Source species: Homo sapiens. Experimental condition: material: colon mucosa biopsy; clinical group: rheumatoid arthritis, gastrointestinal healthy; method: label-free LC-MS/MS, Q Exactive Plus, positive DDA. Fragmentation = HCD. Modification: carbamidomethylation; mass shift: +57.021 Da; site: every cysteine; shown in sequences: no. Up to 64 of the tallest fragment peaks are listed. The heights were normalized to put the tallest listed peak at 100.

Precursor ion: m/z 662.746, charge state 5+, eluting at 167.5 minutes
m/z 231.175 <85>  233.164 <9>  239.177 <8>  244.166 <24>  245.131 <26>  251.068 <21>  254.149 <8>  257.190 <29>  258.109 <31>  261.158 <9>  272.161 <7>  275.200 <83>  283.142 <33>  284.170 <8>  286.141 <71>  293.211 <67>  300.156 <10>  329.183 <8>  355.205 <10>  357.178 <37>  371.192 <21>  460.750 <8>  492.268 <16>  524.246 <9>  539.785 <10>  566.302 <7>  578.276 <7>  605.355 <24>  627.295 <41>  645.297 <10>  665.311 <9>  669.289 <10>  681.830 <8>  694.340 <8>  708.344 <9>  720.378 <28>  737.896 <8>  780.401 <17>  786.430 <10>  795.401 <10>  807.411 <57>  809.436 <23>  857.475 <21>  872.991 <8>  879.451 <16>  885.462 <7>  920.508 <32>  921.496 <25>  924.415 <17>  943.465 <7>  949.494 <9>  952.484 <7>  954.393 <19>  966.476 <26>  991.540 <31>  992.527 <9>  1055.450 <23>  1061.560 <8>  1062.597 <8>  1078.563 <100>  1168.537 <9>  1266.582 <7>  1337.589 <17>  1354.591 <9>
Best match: GKKVADALTNAVAHVDDMPNALSALSDLHAHK (confidence 0.90)
Elemental formula: C142H233N43O46S
Cleavages seen: 10 of 31
Source protein: Hemoglobin subunit alpha (HBA1, P69905)
Taxon: Homo sapiens
Peak annotations:
m/z 231.175 <85>[?]  233.164 <9>[?]  239.177 <8>[?]  244.166 <24>[?]  245.131 <26>[?]  251.068 <21>[?]  254.149 <8>[ALS-H2O internal]  257.190 <29>[?]  258.109 <31>[ADA internal]  261.158 <9>[?]  272.161 <7>[ALS internal]  275.200 <83>[?]  283.142 <33>[PNA internal]  284.170 <8>[y2]  286.141 <71>[VAD internal]  293.211 <67>[?]  300.156 <10>[DAL internal]  329.183 <8>[LTN internal]  355.205 <10>[y3]  357.178 <37>[VADA internal]  371.192 <21>[ADAL internal]  460.750 <8>[y8²⁺]  492.268 <16>[y4]  524.246 <9>[?]  539.785 <10>[y10²⁺]  566.302 <7>[?]  578.276 <7>[?]  605.355 <24>[y5]  627.295 <41>[?]  645.297 <10>[?]  665.311 <9>[?]  669.289 <10>[?]  681.830 <8>[?]  694.340 <8>[?]  708.344 <9>[?]  720.378 <28>[y6]  737.896 <8>[?]  780.401 <17>[?]  786.430 <10>[?]  795.401 <10>[?]  807.411 <57>[y7]  809.436 <23>[?]  857.475 <21>[?]  872.991 <8>[?]  879.451 <16>[?]  885.462 <7>[?]  920.508 <32>[?]  921.496 <25>[?]  924.415 <17>[?]  943.465 <7>[?]  949.494 <9>[?]  952.484 <7>[?]  954.393 <19>[?]  966.476 <26>[y28³⁺]  991.540 <31>[y9]  992.527 <9>[?]  1055.450 <23>[?]  1061.560 <8>[?]  1062.597 <8>[?]  1078.563 <100>[y10]  1168.537 <9>[?]  1266.582 <7>[?]  1337.589 <17>[?]  1354.591 <9>[?]